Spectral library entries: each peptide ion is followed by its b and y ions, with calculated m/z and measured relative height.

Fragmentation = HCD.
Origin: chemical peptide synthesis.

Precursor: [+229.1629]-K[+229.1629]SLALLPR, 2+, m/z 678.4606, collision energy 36
175.119, 21% y1
272.172, 35% y2
385.256, 8% y3
429.794, 38% b4++
486.336, 100% b5++
498.340, 5% y4
542.878, 100% b6++
569.377, 7% y5
587.428, 18% b1
674.460, 6% b2
682.461, 6% y6
769.493, 22% y7
787.544, 11% b3
858.581, 29% b4
971.665, 51% b5
1084.749, 54% b6

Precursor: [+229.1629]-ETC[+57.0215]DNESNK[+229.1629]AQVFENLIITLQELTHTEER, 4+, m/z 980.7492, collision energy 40
175.119, 29% y1
304.162, 19% y2
336.159, 6% y5++
359.213, 11% b1
433.204, 5% y3
460.260, 6% b2
534.252, 10% y4
620.291, 7% b3
671.311, 13% y5
735.318, 27% b4
768.872, 31% b9++
772.358, 21% y6
804.390, 36% b10++
849.361, 10% b5
868.420, 93% b11++
885.442, 29% y7
917.954, 78% b12++
978.404, 8% b6
991.488, 30% b13++
1014.485, 30% y8
1056.009, 37% b14++
1113.031, 100% b15++
1142.544, 34% y9
1169.573, 40% b16++
1226.115, 11% b17++
1255.628, 22% y10
1356.675, 34% y11
1469.759, 23% y12

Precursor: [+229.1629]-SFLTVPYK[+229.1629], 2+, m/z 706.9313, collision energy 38
317.202, 18% b1
376.276, 24% y1
464.271, 22% b2
539.339, 5% y2
577.355, 23% b3
636.392, 100% y3
678.402, 45% b4
735.460, 12% y4
777.471, 27% b5
836.508, 10% y5
949.592, 5% y6
1037.587, 1% b7
1096.660, 3% y7

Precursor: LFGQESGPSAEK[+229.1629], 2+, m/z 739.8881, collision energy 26
261.160, 23% b2
318.181, 5% b3
376.276, 33% y1
409.234, 4% y6++
446.240, 16% b4
452.750, 5% y7++
505.318, 37% y2
517.272, 6% y8++
575.282, 18% b5
576.355, 19% y3
581.301, 5% y9++
609.812, 23% y10++
662.314, 5% b6
663.387, 12% y4
683.346, 16% y11++
719.336, 12% b7
760.440, 100% y5
817.462, 91% y6
904.494, 100% y7
974.458, 6% b10
1033.536, 47% y8
1103.500, 4% b11
1218.616, 17% y10

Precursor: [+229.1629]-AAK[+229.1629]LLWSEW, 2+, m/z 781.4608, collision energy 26
205.097, 4% y1
301.207, 5% b1
334.140, 2% y2
372.244, 3% b2
421.172, 1% y3
421.797, 7% b4++
478.339, 28% b5++
571.379, 41% b6++
607.251, 3% y4
614.895, 28% b7++
679.416, 100% b8++
729.502, 5% b3
842.586, 6% b4
955.670, 12% b5
1141.750, 5% b6
1190.677, 3% y7
1228.782, 4% b7
1261.714, 4% y8

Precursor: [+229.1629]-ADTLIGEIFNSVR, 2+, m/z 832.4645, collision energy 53
175.119, 46% y1
274.187, 7% y2
301.207, 24% b1
361.219, 5% y3
416.234, 100% b2
475.262, 3% y4
517.282, 67% b3
622.331, 2% y5
630.366, 53% b4
735.415, 3% y6
743.450, 13% b5
800.472, 18% b6
929.514, 9% b7

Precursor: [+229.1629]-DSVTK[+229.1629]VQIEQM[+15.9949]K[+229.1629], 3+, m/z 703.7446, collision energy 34
345.197, 32% b1
376.276, 26% y1
432.229, 15% b2
495.305, 32% b5++
523.311, 6% y2
544.839, 47% b6++
608.869, 100% b7++
632.345, 6% b4
665.411, 47% b8++
729.932, 62% b9++
789.968, 3% y9++
793.961, 26% b10++
867.479, 6% b11++
883.018, 9% y11++
893.496, 9% y5
1021.555, 6% y6
1088.672, 3% b6
1216.730, 6% b7

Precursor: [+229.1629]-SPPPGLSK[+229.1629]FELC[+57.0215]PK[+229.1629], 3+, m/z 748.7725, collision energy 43
237.168, 1% y2++
317.202, 92% b1
376.276, 33% y1
414.255, 6% b2
473.328, 100% y2
611.882, 2% b8++
633.359, 23% y3
665.382, 4% b5
685.416, 3% b9++
690.410, 2% y7++
733.926, 4% y8++
746.443, 14% y4
749.937, 3% b10++
778.466, 2% b6
790.468, 3% y9++
806.479, 1% b11++
818.978, 5% y10++
867.505, 16% y11++
875.486, 7% y5
886.495, 2% b12++
916.031, 14% y12++
964.558, 5% y13++
1022.554, 8% y6

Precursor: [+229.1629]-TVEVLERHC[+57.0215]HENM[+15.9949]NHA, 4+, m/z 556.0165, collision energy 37
227.114, 32% y2
331.218, 17% b1
341.157, 9% y3
430.286, 40% b2
434.672, 3% y7++
451.910, 7% b9+++
497.596, 13% b10+++
528.816, 33% b7++
540.610, 32% b11+++
559.329, 100% b3
578.625, 41% b12+++
597.346, 38% b8++
602.235, 12% y5
627.636, 10% b13+++
658.397, 39% b4
665.651, 13% b14+++
677.361, 47% b9++
725.789, 4% y11++
731.278, 7% y6
745.890, 27% b10++
771.481, 7% b5
782.331, 10% y12++
810.412, 8% b11++
831.865, 3% y13++
867.433, 5% b12++
900.524, 9% b6
997.972, 3% b14++

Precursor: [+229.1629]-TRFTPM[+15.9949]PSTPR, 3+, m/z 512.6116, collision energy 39
175.119, 27% y1
244.163, 22% b2++
272.172, 15% y2
279.156, 20% y5++
317.697, 6% b3++
331.218, 3% b1
368.221, 17% b4++
373.219, 8% y3
401.200, 9% y7++
416.748, 5% b5++
460.251, 13% y4
487.319, 1% b2
490.265, 23% b6++
538.792, 2% b7++
557.304, 100% y5
582.308, 8% b8++
632.831, 10% b9++
681.358, 2% b10++
704.340, 3% y6
735.435, 2% b4
801.392, 4% y7
979.523, 2% b6

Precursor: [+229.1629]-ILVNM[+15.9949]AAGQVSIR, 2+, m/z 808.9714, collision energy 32
175.119, 37% y1
288.203, 6% y2
343.254, 100% b1
375.235, 9% y3
456.338, 80% b2
474.303, 5% y4
555.407, 49% b3
602.362, 3% y5
659.383, 14% y6
669.450, 26% b4
730.421, 18% y7
801.458, 55% y8
816.485, 5% b5
887.522, 5% b6
948.493, 4% y9
958.559, 6% b7
1015.581, 3% b8
1062.536, 12% y10
1143.639, 5% b9
1161.604, 10% y11
1242.708, 3% b10
1274.688, 16% y12
1329.740, 2% b11

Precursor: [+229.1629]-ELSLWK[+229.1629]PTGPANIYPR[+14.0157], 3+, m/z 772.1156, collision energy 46
189.135, 28% y1
286.187, 20% y2
359.213, 100% b1
449.251, 6% y3
472.297, 49% b2
559.329, 90% b3
562.335, 6% y4
608.379, 36% b6++
656.905, 1% b7++
672.413, 42% b4
676.378, 3% y5
707.429, 5% b8++
735.940, 9% b9++
747.415, 2% y6
784.466, 2% b10++
819.985, 4% b11++
844.468, 5% y7
858.492, 12% b5
877.006, 5% b12++
901.489, 7% y8
1002.537, 3% y9
1099.589, 23% y10
1215.750, 2% b6

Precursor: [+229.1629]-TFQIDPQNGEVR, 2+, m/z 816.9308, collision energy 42
175.119, 22% y1
274.187, 24% y2
331.218, 21% b1
460.251, 4% y4
478.286, 15% b2
574.294, 3% y5
606.345, 28% b3
702.353, 1% y6
719.429, 7% b4
799.406, 100% y7
834.456, 29% b5
914.433, 1% y8

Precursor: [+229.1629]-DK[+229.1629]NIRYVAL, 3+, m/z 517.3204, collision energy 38
132.102, 49% y1
203.139, 49% y2
345.197, 42% b1
351.731, 19% b2++
408.753, 100% b3++
465.295, 44% b4++
543.345, 9% b5++
603.382, 70% y8++
621.372, 9% y5
624.877, 19% b6++
674.411, 19% b7++
709.930, 16% b8++
734.456, 9% y6
848.499, 12% y7